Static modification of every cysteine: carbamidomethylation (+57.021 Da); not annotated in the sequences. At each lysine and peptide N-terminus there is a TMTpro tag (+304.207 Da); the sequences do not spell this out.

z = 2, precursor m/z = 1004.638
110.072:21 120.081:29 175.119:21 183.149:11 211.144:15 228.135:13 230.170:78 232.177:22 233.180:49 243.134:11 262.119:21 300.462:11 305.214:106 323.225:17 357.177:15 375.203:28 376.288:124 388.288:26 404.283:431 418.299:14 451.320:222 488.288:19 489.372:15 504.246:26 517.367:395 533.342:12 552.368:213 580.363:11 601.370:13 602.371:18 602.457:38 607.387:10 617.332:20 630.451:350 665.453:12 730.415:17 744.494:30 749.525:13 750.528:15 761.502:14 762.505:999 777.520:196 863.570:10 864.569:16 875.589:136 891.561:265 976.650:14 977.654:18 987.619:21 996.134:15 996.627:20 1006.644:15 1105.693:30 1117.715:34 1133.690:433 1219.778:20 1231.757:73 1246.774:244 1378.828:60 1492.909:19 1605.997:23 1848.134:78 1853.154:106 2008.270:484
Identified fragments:
ion	m/z
y1	451.320
y2	552.368
y3	665.453
y4	762.505
y5	875.589
y7	1117.715
y8	1231.757
y9	1378.828
b1	404.283
b2	517.367
b3	630.451
b4	777.520
b5	891.561
b7	1133.690
b8	1246.774
y4-H2O	744.494
b6-NH3	987.619
a1	376.288
a2	489.372
a3	602.457
a4	749.525
a5	863.570
a7	1105.693
precursor-NH3^2	996.134
precursor	2008.270
internal IP-CO	183.149
internal IP	211.144
internal NI	228.135
internal IE	243.134
internal FN	262.119
internal NIE	357.177
internal IFN	375.203
internal LIFN	488.288
internal FNIE	504.246
imm F	120.081
whole tag	305.214
precursor-NH3^2 iso1	996.627
Match: VLIFNIEIPITK (0.99)
Modified residues: only the fixed ones; Elemental formula: C84[13C]14H164N16[15N]4O23; Theoretical neutral mass: 2007.2629 Da; Share of listed intensity explained: 88%; Bond coverage: 10 of 11; Protein match: HBS1-like protein (HBS1L, A0A9F2NW77); Location: 586-597; Order taken from the database: I6-E7

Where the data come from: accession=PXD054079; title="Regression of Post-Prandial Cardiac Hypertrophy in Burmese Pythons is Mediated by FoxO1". Taxonomy: Python bivittatus. Sample details: material: heart ventricle tissue; mixed: pooled feeding timepoints (TMT multiplex). Proteins were digested with trypsin. Source instrument: Q Exactive HF-X. Multiply charged fragments may be listed at their singly charged m/z, since the data were charge-deconvoluted.